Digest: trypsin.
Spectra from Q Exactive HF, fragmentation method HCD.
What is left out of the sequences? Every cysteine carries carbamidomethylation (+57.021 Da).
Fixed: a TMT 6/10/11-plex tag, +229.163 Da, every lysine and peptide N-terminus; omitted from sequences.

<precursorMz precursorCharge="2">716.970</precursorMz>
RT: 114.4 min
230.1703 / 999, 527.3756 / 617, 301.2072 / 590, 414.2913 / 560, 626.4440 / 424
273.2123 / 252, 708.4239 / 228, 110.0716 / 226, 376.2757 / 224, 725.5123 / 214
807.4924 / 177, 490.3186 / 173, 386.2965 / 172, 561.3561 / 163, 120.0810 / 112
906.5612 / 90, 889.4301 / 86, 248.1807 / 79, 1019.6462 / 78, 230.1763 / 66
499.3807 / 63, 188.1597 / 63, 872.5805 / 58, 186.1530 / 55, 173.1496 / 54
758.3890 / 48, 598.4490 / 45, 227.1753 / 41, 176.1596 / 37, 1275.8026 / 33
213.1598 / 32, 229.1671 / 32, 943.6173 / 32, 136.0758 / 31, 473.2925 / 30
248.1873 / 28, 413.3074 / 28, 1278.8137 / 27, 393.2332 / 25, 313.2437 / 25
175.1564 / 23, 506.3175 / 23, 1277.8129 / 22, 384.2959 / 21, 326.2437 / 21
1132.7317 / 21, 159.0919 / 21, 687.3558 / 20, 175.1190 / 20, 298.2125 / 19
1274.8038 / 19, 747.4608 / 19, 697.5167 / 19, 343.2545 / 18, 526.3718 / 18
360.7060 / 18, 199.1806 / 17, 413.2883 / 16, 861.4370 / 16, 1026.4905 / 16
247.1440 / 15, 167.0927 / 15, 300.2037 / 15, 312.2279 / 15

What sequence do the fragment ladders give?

The precursor appears at m/z 716.970 with charge 2+; its neutral mass is 1431.925 Da.

y ladder as read from the C-terminus, with water plus a proton (19.018) as the base:
y1 376.2757: +357.2579 = K(+229.16)
y2 490.3186: +114.0429 = N
y3 561.3561: +71.0375 = A
y4 708.4239: +147.0678 = F
y5 807.4924: +99.0685 = V
y6 906.5612: +99.0688 = V
y7 1019.6462: +113.0850 = L/I
y8 1132.7317: +113.0855 = L/I
Delta (MH+ - last y): 300.20 = A with the terminal +229.16

b series (read from the N-terminus; start 1.007, a proton):
b1 301.2072: +300.1999 = A with the terminal +229.16
b2 414.2913: +113.0841 = L/I
b3 527.3756: +113.0843 = L/I
b4 626.4440: +99.0684 = V
b5 725.5123: +99.0683 = V
b6 872.5805: +147.0682 = F
b7 943.6173: +71.0368 = A
From the end of the b ladder to the whole peptide (MH+, less water): 471.30 = a gap (could be K(+229.16) + N, in either order)

AILVVFANK is the matched peptide, and its calculated mass is 1431.922 Da. These steps cannot tell L from I.

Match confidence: 99%
Assignments: 230.1703 tag ion | 527.3756 b3 | 301.2072 b1 | 414.2913 b2 | 626.4440 b4 | 273.2123 a1 | 708.4239 y4 | 376.2757 y1 | 725.5123 b5 | 807.4924 y5 | 490.3186 y2 | 386.2965 a2 | 561.3561 y3 | 120.0810 F immonium | 906.5612 y6 | 1019.6462 y7 | 499.3807 a3 | 872.5805 b6 | 598.4490 a4 | 227.1753 internal IL | 213.1598 internal LV | 943.6173 b7 | 473.2925 y2-NH3 | 326.2437 internal ILV | 1132.7317 y8 | 697.5167 a5 | 199.1806 internal IL-CO | 247.1440 internal VF | 312.2279 internal LVV